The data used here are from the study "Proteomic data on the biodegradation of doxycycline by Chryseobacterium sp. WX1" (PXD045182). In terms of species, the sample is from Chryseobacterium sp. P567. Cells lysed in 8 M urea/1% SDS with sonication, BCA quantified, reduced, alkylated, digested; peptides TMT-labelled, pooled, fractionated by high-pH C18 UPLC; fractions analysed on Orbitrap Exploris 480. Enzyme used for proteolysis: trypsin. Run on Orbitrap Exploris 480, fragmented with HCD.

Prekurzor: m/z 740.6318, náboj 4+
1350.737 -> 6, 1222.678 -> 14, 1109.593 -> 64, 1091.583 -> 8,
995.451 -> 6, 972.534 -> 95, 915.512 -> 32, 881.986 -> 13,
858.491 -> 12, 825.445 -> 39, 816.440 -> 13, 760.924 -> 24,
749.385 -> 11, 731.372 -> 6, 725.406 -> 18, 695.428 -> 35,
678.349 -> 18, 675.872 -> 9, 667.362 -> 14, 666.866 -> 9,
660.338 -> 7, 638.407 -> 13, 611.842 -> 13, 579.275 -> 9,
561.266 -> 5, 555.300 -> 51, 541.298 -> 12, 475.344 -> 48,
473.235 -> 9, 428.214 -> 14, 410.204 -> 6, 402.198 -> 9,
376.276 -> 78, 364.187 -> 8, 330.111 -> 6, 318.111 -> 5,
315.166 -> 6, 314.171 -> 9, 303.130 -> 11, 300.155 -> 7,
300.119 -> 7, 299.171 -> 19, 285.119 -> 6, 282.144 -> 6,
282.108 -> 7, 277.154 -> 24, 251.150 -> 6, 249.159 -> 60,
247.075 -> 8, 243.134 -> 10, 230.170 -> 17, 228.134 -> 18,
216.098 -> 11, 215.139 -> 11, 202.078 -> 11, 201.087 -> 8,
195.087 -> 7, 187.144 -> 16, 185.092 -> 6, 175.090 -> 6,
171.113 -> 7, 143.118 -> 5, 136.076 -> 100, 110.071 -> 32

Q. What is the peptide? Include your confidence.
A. LYSSQVAMDTTIEAVQIHGGYGYVK(tmt), almost certain, 99%

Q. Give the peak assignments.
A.
376.276 → y(1) +K(tmt)
475.344 → y(2) +V
638.407 → y(3) +Y
695.428 → y(4) +G
858.491 → y(5) +Y
915.512 → y(6) +G
972.534 → y(7) +G
1109.593 → y(8) +H
555.300 → y(8) 2+
1222.678 → y(9) +I
611.842 → y(9) 2+
1350.737 → y(10) +Q
675.872 → y(10) 2+
725.406 → y(11) 2+ +V
760.924 → y(12) 2+ +A
825.445 → y(13) 2+ +E
881.986 → y(14) 2+ +I
277.154 → b(2) +LY
364.187 → b(3) +S
579.275 → b(5) +SQ
678.349 → b(6) +V
749.385 → b(7) +A
995.451 → b(9) +MD
667.362 → y(10)-NH3 2+
816.440 → y(13)-H2O 2+
561.266 → b(5)-H2O
660.338 → b(6)-H2O
731.372 → b(7)-H2O
249.159 → a(2)
143.118 → VA-CO internal
171.113 → VA internal
187.144 → TI-CO internal
195.087 → HG internal
201.087 → EA internal
215.139 → TI internal
216.098 → SQ internal
228.134 → QV internal
243.134 → IE internal
247.075 → MD internal
251.150 → IH internal
282.144 → EAV-H2O internal
285.119 → SSQ-H2O internal
299.171 → QVA internal
300.155 → EAV internal
303.130 → SSQ internal
314.171 → IEA internal
315.166 → SQV internal
318.111 → AMD internal
402.198 → SSQV internal
428.214 → EAVQ internal
110.071 → H immonium
136.076 → Y immonium
230.170 → tag ion

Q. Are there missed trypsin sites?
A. No site was missed.

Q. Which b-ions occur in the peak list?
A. b2, b3, b5, b6, b7 and b9.